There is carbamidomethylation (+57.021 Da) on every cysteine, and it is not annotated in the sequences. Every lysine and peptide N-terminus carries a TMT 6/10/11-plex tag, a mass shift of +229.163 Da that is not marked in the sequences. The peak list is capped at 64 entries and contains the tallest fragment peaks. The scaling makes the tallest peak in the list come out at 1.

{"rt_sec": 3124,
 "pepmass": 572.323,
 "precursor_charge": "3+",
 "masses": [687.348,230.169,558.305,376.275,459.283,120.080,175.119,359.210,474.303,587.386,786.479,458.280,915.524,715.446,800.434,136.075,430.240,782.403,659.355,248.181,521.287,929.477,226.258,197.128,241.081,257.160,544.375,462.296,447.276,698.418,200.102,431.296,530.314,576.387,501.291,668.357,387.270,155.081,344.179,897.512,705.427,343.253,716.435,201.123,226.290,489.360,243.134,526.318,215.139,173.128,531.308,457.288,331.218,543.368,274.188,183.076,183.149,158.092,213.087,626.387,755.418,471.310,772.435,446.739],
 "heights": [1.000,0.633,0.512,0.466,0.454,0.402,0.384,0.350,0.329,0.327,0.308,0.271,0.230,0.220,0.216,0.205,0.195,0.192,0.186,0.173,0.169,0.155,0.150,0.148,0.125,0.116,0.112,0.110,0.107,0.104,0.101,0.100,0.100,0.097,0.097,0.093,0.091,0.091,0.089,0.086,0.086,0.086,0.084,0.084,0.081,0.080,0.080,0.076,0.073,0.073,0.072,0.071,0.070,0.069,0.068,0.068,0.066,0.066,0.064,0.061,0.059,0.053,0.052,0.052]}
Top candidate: EAQELEAQLSLVR (99%)
Mods: only the fixed ones | Formula: C71[13C]4H128N19[15N]O25 | Monoisotopic mass: 1713.9464 Da | Backbone bonds with an ion: 11 of 12 | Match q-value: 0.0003 | Measured neutral mass: 1713.947 Da | Order not shown by the fragments: A2-Q3
Ion assignments: y1 = 175.119; y2 = 274.188; y3 = 387.270; y4 = 474.303; y5 = 587.386; y6 = 715.446; y7 = 786.479; y8 = 915.524; b1 = 359.210; b3 = 558.305; b4 = 687.348; b5 = 800.434; b6 = 929.477; y1-NH3 = 158.092; y2-NH3 = 257.160; y6-NH3 = 698.418; y8-H2O = 897.512; a1 = 331.218; a3 = 530.314; a4 = 659.355; a5 = 772.435; internal-LS-CO = 173.128; internal-AQ = 200.102; internal-LS = 201.123; internal-EL-CO = 215.139; internal-EL = 243.134; tag ion = 230.169

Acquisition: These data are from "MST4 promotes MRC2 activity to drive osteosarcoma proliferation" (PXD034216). The material is from Homo sapiens. The sample: strain: SaOS-2; material: osteosarcoma cells; tmt mix: MST4 overexpression and empty vector control, three replicates each. Proteins were subjected to digestion with trypsin. The mass spectrometer used was Orbitrap Fusion, with HCD as the fragmentation method.